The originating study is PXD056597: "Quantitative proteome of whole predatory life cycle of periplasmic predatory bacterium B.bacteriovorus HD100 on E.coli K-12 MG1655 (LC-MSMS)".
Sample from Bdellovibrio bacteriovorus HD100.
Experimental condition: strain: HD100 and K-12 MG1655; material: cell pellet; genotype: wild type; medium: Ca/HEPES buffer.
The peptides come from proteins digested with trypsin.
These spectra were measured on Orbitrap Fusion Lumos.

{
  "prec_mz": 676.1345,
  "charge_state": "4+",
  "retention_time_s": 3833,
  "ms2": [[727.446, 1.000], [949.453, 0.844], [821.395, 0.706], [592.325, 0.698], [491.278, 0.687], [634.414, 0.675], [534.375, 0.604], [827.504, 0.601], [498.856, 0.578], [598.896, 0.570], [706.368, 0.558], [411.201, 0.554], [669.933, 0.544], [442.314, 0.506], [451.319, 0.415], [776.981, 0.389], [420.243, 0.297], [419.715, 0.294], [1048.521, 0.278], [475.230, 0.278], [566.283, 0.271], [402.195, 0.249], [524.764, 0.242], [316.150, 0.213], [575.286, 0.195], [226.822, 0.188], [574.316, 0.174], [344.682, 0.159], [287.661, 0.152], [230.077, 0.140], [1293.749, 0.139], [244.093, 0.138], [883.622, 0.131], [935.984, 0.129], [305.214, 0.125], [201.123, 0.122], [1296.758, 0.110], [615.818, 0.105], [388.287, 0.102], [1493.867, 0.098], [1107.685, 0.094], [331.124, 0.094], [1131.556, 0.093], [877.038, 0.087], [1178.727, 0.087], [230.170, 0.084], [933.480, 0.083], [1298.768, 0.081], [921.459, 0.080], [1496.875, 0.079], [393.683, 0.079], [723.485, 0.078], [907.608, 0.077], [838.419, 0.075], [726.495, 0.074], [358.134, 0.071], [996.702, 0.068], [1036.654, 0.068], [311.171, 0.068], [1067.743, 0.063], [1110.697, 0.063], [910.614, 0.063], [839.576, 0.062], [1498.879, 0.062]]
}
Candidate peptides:
1) (+304.21)-DATNDQVTVDAAEAIK(+304.21)K(+304.21)	secure
PTMs: a TMTpro tag on the N-terminus, a TMTpro tag on K16 and a TMTpro tag on K17 | Elemental formula: C98[13C]21H200N24[15N]6O39 | Calculated monoisotopic mass: 2700.5116 Da | Precursor error: -1.0 ppm | Bond coverage: 16 of 16 | From protein: Isocitrate dehydrogenase [NADP] (icdA, Q6MH39) | Position in protein: 50-66
Peak identities:
201.123,int VT
230.077,int ND
244.093,int DQ
305.214,cleaved tag
316.150,int TVD
331.124,int TND
358.134,int NDQ
420.243,b1
442.314,y2^2
451.319,y1
491.278,b2
498.856,y3^2
534.375,y4^2
574.316,b3-H2O
592.325,b3
598.896,y5^2
634.414,y6^2
669.933,y7^2
706.368,b4
727.446,y8^2
776.981,y9^2
821.395,b5
827.504,y10^2
877.038,y11^2
883.622,y2
921.459,a6
949.453,b6
996.702,y3
1048.521,b7
1067.743,y4
1131.556,b8-H2O